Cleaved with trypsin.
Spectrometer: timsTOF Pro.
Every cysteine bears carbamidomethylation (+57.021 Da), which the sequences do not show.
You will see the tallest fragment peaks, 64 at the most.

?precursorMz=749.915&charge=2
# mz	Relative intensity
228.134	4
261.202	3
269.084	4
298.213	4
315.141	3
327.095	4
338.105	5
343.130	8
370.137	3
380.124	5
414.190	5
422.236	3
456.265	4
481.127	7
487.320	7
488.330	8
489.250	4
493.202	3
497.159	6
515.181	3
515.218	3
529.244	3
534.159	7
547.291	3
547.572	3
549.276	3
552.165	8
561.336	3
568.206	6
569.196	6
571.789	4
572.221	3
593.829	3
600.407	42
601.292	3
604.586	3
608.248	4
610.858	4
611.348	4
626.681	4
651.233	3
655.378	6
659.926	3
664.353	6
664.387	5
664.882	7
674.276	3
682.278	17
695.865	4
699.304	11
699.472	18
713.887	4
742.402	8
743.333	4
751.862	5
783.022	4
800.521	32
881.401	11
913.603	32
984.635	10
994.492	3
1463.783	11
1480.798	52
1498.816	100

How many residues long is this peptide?
Its length is 15 residues.

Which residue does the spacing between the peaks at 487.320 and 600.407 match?
With a residue mass of 113.084, leucine or isoleucine (L/I) matches the gap of 113.087.

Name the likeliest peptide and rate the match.
GNNGGDALTVLNILK (confidence 0.99)

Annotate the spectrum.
{"487.32": "y4", "600.41": "y5", "699.47": "y6", "800.52": "y7", "913.60": "y8", "984.64": "y9", "664.39": "y13^2+", "343.13": "b4", "515.18": "b6", "699.30": "b8", "655.38": "y13-H2O^2+", "269.08": "b3-NH3", "568.21": "b7-H2O", "569.20": "b7-NH3", "682.28": "b8-NH3", "881.40": "b10-H2O", "994.49": "b11-H2O", "315.14": "a4", "1498.82": "prec"}

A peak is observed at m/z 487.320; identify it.
The ion y4 gives the peak at m/z 487.320; it corresponds to the last 4 residues (NILK), charge 1+.

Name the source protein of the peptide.
ADP-dependent (S)-NAD(P)H-hydrate dehydratase (nnrD, B2URH2), residues 55 to 69.

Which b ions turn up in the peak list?
b4, b6 and b8.